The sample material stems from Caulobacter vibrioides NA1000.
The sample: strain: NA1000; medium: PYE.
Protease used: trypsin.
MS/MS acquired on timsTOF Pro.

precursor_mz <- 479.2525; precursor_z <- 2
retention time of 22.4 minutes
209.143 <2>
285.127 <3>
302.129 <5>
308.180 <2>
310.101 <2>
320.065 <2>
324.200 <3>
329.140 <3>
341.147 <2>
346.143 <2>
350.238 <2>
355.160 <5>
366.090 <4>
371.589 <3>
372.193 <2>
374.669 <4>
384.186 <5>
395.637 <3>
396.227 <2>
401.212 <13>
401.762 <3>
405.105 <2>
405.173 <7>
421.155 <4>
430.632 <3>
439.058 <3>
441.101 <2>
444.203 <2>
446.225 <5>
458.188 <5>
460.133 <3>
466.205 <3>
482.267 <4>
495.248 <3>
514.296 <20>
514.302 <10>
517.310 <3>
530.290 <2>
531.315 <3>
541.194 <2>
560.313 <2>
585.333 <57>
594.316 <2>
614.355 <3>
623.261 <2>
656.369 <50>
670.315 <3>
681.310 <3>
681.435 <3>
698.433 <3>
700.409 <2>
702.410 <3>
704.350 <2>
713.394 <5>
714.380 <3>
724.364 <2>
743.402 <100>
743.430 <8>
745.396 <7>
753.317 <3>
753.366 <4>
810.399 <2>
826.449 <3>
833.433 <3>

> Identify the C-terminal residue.
E, that is, glutamate.

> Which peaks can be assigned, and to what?
302.129 b3+, 355.160 b4-H2O+, 384.186 y3-NH3+, 401.212 y3+, 444.203 b5+, 514.296 y4+, 585.333 y5+, 656.369 y6+, 713.394 b7+, 743.402 y7+

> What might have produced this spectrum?
DVSAAIRPE
Match probability: 0.99

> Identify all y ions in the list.
y3, y4, y5, y6 and y7.